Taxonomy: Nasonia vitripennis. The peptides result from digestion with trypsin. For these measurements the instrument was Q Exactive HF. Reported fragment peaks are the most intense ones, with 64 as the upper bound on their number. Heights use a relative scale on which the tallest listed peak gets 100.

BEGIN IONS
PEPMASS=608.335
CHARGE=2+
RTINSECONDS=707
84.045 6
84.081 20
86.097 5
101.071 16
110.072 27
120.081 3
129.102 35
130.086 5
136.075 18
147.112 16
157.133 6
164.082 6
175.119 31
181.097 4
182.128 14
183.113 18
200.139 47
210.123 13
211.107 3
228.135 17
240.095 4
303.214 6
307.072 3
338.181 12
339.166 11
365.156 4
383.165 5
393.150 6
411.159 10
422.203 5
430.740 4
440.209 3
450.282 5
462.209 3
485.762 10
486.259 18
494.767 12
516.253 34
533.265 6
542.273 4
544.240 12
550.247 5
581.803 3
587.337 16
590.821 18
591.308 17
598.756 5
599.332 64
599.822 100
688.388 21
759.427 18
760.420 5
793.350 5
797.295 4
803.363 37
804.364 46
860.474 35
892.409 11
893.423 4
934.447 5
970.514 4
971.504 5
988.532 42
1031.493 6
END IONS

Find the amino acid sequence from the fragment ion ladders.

The neutral mass calculated from the precursor m/z 608.335 and charge 2+ is 1214.655 Da.

The y series goes from the C-terminus, and its starting value is water plus a proton (19.018):
y1 175.119: +156.101 = R
y2 303.214: +128.095 = K
y3 450.282: +147.068 = F
y4 587.337: +137.055 = H
y5 688.388: +101.051 = T
y6 759.427: +71.039 = A
y7 860.474: +101.047 = T
y8 988.532: +128.058 = Q
Gap between the last y ion and the whole peptide (MH+): 227.13 = perhaps A + R, or L/I + N, or Q + V (order unknown)

Sequence with mass gaps: [227.13]QTATHFKR.

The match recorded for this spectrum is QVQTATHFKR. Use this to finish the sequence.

Gap 227.13 -> QV (227.127)
The peptide's calculated mass is 1214.652 Da.

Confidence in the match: 0.99
Annotated peaks: 175.119 [y1], 303.214 [y2], 450.282 [y3], 587.337 [y4], 688.388 [y5], 759.427 [y6], 860.474 [y7], 430.740 [y7^2], 988.532 [y8], 494.767 [y8^2], 228.135 [b2], 970.514 [y8-H2O], 971.504 [y8-NH3], 485.762 [y8-H2O^2], 486.259 [y8-NH3^2], 210.123 [b2-H2O], 211.107 [b2-NH3], 338.181 [b3-H2O], 339.166 [b3-NH3], 440.209 [b4-NH3], 101.071 [a1], 200.139 [a2], 599.332 [parent-H2O^2], 599.822 [parent-NH3^2], 84.045 [immonium Q-NH3], 84.081 [immonium K-NH3], 110.072 [immonium H], 120.081 [immonium F]